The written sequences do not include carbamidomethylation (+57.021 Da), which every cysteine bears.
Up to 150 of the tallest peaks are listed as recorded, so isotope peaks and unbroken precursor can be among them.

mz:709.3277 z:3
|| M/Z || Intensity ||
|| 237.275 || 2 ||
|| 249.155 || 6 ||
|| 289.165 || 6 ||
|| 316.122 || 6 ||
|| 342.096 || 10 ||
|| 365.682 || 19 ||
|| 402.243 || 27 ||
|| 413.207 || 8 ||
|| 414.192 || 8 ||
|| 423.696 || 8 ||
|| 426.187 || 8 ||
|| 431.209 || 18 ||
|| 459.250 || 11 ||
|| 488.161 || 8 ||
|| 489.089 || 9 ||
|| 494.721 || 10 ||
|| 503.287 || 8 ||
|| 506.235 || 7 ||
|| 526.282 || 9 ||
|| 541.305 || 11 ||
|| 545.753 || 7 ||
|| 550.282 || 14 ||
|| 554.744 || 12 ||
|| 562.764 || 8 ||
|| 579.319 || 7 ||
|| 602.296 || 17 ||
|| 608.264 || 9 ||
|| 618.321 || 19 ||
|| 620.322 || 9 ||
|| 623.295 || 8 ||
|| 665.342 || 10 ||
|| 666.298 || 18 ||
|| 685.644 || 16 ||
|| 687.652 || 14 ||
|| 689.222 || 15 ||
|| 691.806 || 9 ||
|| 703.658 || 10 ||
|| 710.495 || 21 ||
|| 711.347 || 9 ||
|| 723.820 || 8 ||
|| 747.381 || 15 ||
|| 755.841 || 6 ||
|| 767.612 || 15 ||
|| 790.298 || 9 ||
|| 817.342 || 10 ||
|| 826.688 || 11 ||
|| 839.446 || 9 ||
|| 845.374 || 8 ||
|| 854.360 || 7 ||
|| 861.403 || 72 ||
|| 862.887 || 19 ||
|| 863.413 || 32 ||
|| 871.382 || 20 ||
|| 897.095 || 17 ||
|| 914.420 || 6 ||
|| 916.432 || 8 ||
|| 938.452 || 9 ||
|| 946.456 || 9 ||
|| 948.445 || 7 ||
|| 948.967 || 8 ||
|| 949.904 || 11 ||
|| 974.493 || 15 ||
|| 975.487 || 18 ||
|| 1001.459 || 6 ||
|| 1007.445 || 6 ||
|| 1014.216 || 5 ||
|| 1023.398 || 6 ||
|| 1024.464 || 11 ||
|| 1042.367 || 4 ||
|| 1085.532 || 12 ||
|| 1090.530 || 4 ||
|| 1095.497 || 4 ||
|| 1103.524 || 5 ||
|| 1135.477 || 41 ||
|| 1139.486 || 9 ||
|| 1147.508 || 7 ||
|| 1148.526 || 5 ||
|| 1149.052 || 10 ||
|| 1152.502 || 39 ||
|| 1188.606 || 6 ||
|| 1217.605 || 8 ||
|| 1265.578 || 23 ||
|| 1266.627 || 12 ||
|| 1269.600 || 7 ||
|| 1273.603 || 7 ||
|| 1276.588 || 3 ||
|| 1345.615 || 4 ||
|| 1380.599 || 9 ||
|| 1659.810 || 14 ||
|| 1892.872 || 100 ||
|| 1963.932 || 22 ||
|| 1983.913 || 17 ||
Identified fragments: 289.17: y2, 402.24: y3, 431.21: y7^2+, 503.29: y4, 618.32: y5, 623.30: b5, 703.66: precursor-17^3+, 854.36: b15-17^2+, 861.40: y7, 862.89: b15^2+, 946.46: y16^2+, 974.49: y8, 1085.53: y9-18, 1103.52: y9, 1135.48: b10-17, 1152.50: b10, 1265.58: b11, 1273.60: y11-18, 1380.60: b12, 1659.81: y14
Putative IDs:
  YATMRPDSTEIDQDTINR - high, 99%
Mods: none
Elemental formula: C87H140N26O34S
Calculated monoisotopic mass: 2124.9746 Da
Precursor mass error: -6.3 ppm
Bonds covered: 11 of 17
Protein match: Collagen alpha-2(VI) chain (Col6a2, Q02788)

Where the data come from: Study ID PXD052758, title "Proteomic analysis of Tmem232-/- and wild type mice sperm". Sample source (organism): Mus musculus. Sample details: material: sperm from caudal epididymis; time: 8 weeks old; multiplexed genotypes: Tmem232 knockout and wild type. Digestion of the proteins employed trypsin. Analysis was carried out on timsTOF Pro. Fragments with a clear isotope pattern were recalculated as singly charged ions.